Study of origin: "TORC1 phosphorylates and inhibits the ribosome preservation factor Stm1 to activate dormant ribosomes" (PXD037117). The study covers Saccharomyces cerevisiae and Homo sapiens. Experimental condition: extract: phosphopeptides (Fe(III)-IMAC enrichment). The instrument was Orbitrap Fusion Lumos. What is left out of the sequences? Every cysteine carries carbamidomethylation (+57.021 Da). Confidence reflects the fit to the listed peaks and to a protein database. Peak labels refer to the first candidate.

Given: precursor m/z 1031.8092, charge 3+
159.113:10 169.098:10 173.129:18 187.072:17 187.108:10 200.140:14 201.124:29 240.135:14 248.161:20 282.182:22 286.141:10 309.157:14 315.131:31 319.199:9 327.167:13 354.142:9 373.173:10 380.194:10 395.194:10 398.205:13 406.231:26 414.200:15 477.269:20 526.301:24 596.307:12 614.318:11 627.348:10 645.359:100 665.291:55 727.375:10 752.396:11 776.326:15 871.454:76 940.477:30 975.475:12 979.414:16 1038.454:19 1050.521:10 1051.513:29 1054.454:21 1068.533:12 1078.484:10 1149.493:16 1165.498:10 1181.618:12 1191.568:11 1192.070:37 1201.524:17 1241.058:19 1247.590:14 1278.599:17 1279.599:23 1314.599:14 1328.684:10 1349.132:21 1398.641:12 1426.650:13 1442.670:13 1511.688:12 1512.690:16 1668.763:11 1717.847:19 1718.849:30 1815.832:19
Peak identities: 248.161 y2 +KT, 319.199 y3 +A, 406.231 y4 +S, 477.269 y5 +A, 645.359 y7 +PA, 871.454 y9 +PE, 1038.454 y10 +S[Phospho], 1279.599 y12 +LQ, 1815.832 y16, 201.124 b2 +LS, 614.318 b6, 1278.599 b12, 627.348 y7-H2O, 940.477 y10-H3PO4, 1068.533 y11-H3PO4, 1149.493 y11-NH3, 1181.618 y12-H3PO4, 1328.684 y13-H3PO4, 1717.847 y16-H3PO4, 1191.568 y22-H3PO4^2, 282.182 b3-H2O, 596.307 b6-H2O, 173.129 a2, 159.113 int(SV-CO), 169.098 int(PA), 187.072 int(GE), 187.108 int(SV), 200.140 int(AK), 240.135 int(PAA), 286.141 int(VGE), 315.131 int(GEQ), 327.167 int(PAAS), 354.142 int(THD), 373.173 int(SVGE), 395.194 int(PEPA), 398.205 int(PAASA), 414.200 int(VGEQ), 526.301 int(PAASAK), 665.291 int(PDVTHD), 1718.849 y16-H3PO4+i
Best match: LSVGEQPDVTHDPYEFLQS[Phospho]PEPAASAKT
Confidence in the match: firm
Runners-up: none
PTMs: phosphorylation on S19
Monoisotopic mass: 3092.4016 Da
Error: +1.4 ppm
Matched intensity: 69%
Backbone bonds with an ion: 11 of 27
Measured neutral mass: 3092.406 Da